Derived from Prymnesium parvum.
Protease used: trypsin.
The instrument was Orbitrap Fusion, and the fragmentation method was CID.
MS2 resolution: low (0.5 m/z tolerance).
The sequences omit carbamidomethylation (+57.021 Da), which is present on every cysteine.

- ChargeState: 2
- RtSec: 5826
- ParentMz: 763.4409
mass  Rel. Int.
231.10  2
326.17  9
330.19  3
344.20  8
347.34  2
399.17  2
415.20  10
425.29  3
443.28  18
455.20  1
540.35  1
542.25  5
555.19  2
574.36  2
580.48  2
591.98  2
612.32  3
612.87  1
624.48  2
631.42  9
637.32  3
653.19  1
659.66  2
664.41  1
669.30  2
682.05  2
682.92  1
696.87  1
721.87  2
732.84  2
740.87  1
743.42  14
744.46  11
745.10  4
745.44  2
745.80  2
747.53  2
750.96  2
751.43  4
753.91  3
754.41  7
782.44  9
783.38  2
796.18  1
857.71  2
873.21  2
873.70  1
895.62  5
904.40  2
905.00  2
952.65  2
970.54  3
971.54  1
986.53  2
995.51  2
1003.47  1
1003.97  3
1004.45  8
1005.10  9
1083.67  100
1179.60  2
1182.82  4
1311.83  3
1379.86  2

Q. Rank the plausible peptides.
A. ITEVPIELGNLTVK (high)

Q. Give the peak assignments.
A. 326.17 b3-H2O | 330.19 y3-NH3 | 344.20 b3 | 415.20 a4 | 425.29 b4-H2O | 443.28 b4 | 542.25 y10++ | 574.36 y5 | 591.98 y11++ | 631.42 y6 | 744.46 y7 | 782.44 b7 | 783.38 b7 isotope | 895.62 b8 | 952.65 b9 | 1083.67 y10 | 1182.82 y11 | 1311.83 y12

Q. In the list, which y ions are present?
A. y5, y6, y7, y10, y11 and y12.

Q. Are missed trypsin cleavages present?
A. The peptide contains none.

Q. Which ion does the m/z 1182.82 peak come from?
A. m/z 1182.82 is y11: the last 11 residues (VPIELGNLTVK), charge 1+.

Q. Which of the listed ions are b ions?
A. b3, b4, b7, b8 and b9.